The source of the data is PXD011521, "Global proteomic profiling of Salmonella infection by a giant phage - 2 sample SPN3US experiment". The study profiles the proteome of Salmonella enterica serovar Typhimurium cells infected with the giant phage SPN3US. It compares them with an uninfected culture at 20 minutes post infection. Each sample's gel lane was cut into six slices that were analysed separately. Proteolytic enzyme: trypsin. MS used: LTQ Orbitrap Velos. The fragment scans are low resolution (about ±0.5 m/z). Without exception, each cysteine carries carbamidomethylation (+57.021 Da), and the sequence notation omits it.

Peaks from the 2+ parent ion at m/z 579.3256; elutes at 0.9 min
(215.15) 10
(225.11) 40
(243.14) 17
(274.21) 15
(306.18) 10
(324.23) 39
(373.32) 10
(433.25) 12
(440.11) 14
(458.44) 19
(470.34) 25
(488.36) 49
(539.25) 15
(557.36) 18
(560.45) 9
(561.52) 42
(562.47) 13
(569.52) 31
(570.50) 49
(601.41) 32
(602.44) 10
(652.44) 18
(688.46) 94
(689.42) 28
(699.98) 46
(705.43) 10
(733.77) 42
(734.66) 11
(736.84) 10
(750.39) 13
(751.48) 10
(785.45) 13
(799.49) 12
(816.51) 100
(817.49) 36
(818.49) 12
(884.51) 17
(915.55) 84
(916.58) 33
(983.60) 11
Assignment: (+42.01)-VTVQSLDVVR
Estimated confidence: likely, 80%
Could also be: another sequence or form, unlikely, 20%
Neutral mass: 1156.637 Da
Ions assigned:
- 274.21: y2 +VR
- 373.32: y3 +V
- 488.36: y4 +D
- 601.41: y5 +L
- 688.46: y6 +S
- 816.51: y7 +Q
- 915.55: y8 +V
- 458.44: y8 2+
- 243.14: b2 +(+42.01)-VT
- 470.34: b4 +VQ
- 557.36: b5 +S
- 785.45: b7 +LD
- 884.51: b8 +V
- 983.60: b9 +V
- 799.49: y7-NH3
- 225.11: b2-H2O
- 324.23: b3-H2O
- 539.25: b5-H2O
- 652.44: b6-H2O
- 215.15: a2
- 570.50: precursor-H2O 2+
- 602.44: y5 isotope
- 689.42: y6 isotope
- 817.49: y7 isotope
- 916.58: y8 isotope